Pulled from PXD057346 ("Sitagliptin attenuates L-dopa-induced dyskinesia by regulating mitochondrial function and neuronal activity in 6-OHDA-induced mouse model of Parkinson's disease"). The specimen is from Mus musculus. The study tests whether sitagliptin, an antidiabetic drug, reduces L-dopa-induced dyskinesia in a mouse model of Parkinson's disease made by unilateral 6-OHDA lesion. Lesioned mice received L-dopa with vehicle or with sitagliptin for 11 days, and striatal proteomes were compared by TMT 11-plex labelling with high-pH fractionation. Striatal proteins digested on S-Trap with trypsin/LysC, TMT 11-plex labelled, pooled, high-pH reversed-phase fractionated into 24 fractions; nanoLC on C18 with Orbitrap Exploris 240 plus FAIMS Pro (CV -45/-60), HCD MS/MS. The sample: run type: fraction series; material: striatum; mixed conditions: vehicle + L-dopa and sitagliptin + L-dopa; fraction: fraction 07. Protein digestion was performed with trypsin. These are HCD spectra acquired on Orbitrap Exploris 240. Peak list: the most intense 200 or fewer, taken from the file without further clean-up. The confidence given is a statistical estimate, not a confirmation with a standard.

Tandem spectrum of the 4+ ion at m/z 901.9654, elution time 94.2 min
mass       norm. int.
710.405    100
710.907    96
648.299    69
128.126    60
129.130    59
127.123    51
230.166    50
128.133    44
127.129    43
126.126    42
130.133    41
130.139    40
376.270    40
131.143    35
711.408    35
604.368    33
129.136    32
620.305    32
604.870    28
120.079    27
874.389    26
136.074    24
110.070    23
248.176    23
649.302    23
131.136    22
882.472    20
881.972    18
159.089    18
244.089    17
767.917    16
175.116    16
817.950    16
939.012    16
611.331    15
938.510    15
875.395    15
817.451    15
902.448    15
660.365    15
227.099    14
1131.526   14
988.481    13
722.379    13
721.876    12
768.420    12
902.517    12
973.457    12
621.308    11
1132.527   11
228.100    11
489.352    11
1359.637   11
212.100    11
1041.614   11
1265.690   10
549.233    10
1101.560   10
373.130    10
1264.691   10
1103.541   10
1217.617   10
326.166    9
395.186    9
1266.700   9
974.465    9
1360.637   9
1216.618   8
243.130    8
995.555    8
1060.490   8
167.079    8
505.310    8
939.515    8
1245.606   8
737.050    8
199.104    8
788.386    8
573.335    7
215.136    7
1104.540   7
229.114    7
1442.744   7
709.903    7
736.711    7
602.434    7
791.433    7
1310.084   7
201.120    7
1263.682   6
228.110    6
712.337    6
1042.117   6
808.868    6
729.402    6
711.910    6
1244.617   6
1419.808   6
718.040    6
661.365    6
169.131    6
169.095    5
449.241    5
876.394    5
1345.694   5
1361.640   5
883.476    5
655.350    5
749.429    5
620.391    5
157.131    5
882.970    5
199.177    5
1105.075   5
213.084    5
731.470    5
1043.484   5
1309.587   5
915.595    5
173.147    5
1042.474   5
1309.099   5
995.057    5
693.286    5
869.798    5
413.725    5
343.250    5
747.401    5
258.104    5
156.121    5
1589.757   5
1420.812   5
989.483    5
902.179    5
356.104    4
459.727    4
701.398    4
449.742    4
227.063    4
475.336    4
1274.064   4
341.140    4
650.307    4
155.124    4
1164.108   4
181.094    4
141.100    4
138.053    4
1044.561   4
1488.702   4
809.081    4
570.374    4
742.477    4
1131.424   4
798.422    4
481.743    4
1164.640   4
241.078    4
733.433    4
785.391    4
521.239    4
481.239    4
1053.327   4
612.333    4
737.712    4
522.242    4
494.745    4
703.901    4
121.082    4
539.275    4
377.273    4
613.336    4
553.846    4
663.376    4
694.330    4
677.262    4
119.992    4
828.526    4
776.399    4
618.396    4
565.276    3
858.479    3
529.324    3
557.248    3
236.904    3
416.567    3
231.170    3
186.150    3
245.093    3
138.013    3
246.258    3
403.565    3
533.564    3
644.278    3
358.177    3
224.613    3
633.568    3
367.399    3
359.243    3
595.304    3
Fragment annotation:
376.270,y1+ +K[+229.1629]
489.352,y2+ +L
620.391,y3+ +M
749.429,y4+ +E
553.846,y5++ +K[+229.1629]
604.368,y6++ +T
1419.808,y8+ +PD
710.405,y8++
767.917,y9++ +D
817.451,y10++ +V
881.972,y11++ +E
938.510,y12++ +I
995.057,y13++ +I
549.233,b4+
648.299,b5+ +V
874.389,b7+ +PE
973.457,b8+ +V
1060.490,b9+ +S
1131.526,b10+ +A
1244.617,b11+ +L
1359.637,b12+ +D
808.868,b14++ +QE
359.243,y1-NH3+
701.398,y8-H2O++
1042.474,b9-H2O+
358.177,a3+
521.239,a4+
620.305,a5+
1216.618,a11+
199.104,PE-CO internal
201.120,EV-CO internal
213.084,DP internal
215.136,EI-CO internal
227.099,PE internal
229.114,EV internal
243.130,EI internal
244.089,DQ internal
258.104,QE internal
326.166,VPE internal
373.130,DQE internal
136.074,imm(Y)
230.166,cleaved tag
126.126,tag reporter
127.123,tag reporter
127.129,tag reporter
128.126,tag reporter
128.133,tag reporter
129.130,tag reporter
129.136,tag reporter
130.133,tag reporter
130.139,tag reporter
131.136,tag reporter
131.143,tag reporter
231.170,cleaved tag isotope
245.093,DQ internal isotope
377.273,y1+ isotope
604.870,y6++ isotope
621.308,a5+ isotope
649.302,b5+ isotope
650.307,b5+ 2nd isotope
710.907,y8++ isotope
711.408,y8++ 2nd isotope
711.910,y8++ 3rd isotope
768.420,y9++ isotope
817.950,y10++ isotope
875.395,b7+ isotope
876.394,b7+ 2nd isotope
882.472,y11++ isotope
882.970,y11++ 2nd isotope
883.476,y11++ 3rd isotope
939.012,y12++ isotope
939.515,y12++ 2nd isotope
974.465,b8+ isotope
995.555,y13++ isotope
1043.484,b9-H2O+ isotope
1132.527,b10+ isotope
1217.617,a11+ isotope
1360.637,b12+ isotope
1361.640,b12+ 2nd isotope
1420.812,y8+ isotope
Peptide: RDNYVPEVSALDQEIIEVDPDTK[+229.1629]EMLK[+229.1629]
Match confidence: confident, 99%
Modified residues: a TMT 6/10/11-plex tag on K23 and a TMT 6/10/11-plex tag on K27
Mass error: -11.7 ppm
Share of listed intensity explained: 67%
Bond coverage: 20 of 26
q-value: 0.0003
Protein match: Small ribosomal subunit protein eS17 (Rps17, P63276)
Order taken from the database: R1-Y4, P6-E7, Q13-E14, P20-D21